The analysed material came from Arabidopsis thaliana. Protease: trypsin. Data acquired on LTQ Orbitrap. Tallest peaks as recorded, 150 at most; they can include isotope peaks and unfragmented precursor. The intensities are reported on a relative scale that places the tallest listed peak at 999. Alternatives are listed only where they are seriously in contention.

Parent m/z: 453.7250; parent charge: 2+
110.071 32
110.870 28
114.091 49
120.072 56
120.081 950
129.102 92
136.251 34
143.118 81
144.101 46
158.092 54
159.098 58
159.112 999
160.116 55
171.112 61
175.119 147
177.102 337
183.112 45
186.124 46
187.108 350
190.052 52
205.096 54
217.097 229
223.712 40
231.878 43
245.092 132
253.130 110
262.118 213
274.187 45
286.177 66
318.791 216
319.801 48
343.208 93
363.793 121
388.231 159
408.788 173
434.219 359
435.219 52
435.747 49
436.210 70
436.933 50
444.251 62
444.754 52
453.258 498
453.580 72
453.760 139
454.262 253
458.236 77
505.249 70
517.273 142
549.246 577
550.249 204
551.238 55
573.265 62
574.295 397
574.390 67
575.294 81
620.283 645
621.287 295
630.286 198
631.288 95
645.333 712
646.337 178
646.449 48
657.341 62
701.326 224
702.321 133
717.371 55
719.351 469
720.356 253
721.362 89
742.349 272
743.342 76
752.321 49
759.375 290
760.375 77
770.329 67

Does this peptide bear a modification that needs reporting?
No, nothing to report.

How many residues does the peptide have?
The peptide is 8 residues long.

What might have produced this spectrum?
FNAGENVR (99%)

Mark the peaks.
175.119 y1 | 274.187 y2 | 388.231 y3 | 517.273 y4 | 574.295 y5 | 645.333 y6 | 759.375 y7 | 262.118 b2 | 158.092 y1-NH3 | 742.349 y7-NH3 | 245.092 b2-NH3 | 120.081 imm F | 575.294 y5 iso1 | 646.337 y6 iso1 | 760.375 y7 iso1

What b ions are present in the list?
b2.

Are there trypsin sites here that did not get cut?
It has none.

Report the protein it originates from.
COP1-interacting protein 7 (CIP7, O80386), residues 526 to 533 (other genes whose proteins hold it: 3).

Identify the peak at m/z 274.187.
At m/z 274.187 the ion is y2, which denotes the last 2 residues (VR), charge 1+.